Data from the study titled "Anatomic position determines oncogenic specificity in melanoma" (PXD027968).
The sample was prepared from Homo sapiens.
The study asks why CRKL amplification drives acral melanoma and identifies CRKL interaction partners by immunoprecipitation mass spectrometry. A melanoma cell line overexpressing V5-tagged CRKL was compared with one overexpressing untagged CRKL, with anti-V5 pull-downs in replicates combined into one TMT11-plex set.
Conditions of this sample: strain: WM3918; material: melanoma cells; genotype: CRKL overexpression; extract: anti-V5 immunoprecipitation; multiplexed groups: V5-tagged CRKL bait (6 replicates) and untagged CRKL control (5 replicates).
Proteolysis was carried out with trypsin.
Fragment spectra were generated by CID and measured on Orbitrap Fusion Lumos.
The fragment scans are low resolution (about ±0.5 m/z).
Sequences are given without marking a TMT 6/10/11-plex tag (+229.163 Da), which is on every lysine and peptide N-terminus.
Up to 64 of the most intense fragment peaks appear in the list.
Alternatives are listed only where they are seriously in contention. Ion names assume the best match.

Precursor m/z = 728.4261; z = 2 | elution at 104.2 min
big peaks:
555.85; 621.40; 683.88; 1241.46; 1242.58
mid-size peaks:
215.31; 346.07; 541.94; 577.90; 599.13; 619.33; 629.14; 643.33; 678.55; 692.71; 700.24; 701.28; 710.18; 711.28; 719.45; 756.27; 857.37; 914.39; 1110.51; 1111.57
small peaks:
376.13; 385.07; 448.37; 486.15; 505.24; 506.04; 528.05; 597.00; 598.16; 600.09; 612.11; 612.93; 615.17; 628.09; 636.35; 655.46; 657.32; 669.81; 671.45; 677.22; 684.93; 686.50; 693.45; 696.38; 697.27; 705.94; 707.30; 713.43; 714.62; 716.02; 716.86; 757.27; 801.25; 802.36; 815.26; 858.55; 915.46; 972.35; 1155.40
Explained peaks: 346.07: y3; 599.13: y6; 600.09: y6 isotope; 615.17: a4; 643.33: b4; 700.24: y7; 701.28: y7 isotope; 719.45: prec-H2O^2+; 756.27: b5; 757.27: b5 isotope; 857.37: b6; 858.55: b6 isotope; 914.39: b7; 915.46: b7 isotope; 1110.51: b9; 1111.57: b9 isotope; 1241.46: b10; 1242.58: b10 isotope
Proposed peptide: LATQLTGPVMPV (prob. 99%)
Precursor mass error: +0.5 ppm; Bonds covered: 6 of 11; Precursor neutral mass: 1454.838 Da; Specificity: one end was not made by the enzyme; Residues the ladder does not order: L1-Q4, P8-V9, P11-V12